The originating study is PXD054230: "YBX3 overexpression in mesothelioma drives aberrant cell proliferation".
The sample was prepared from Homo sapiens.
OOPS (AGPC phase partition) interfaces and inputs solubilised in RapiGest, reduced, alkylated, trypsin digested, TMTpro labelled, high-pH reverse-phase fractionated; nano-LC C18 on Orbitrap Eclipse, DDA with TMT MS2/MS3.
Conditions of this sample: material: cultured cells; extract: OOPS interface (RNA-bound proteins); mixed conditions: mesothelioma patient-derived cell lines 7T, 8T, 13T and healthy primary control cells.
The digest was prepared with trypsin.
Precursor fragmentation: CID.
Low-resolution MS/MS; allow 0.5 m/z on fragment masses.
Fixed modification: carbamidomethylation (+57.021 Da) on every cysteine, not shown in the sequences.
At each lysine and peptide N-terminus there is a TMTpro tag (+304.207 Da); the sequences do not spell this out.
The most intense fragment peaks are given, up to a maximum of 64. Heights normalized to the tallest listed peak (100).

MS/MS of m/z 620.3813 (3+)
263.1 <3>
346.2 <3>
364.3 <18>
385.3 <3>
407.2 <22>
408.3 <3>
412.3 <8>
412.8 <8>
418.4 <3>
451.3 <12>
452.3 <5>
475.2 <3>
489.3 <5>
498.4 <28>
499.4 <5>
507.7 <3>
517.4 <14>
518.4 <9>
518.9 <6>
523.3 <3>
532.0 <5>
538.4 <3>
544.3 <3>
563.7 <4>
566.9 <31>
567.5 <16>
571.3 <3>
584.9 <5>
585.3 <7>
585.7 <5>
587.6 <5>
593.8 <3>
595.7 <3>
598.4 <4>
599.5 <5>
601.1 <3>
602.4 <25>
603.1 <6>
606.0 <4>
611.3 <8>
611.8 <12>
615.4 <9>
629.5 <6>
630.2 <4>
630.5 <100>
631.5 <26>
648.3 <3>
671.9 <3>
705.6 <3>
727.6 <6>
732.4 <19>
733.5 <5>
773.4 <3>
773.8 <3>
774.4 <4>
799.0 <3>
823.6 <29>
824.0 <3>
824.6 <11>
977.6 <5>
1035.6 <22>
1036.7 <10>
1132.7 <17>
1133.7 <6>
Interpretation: LVLPPPDPLDLPLR - 99%
Theoretical neutral mass: 1858.1253 Da; Intensity explained: 48%; Backbone bonds with an ion: 8 of 13; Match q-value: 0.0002; Protein: Superkiller complex protein 2 (SKIC2, Q15477); Residues: 7-20; Species: Homo sapiens; Neutral mass: 1858.122 Da
Fragment assignments:
385.3: y3
412.3: y7++
418.4: b1
498.4: y4
517.4: b2
566.9: y10++
615.4: y11++
630.5: b3
631.5: b3 isotope
671.9: y12++
727.6: b4
823.6: y7
1035.6: y9
1132.7: y10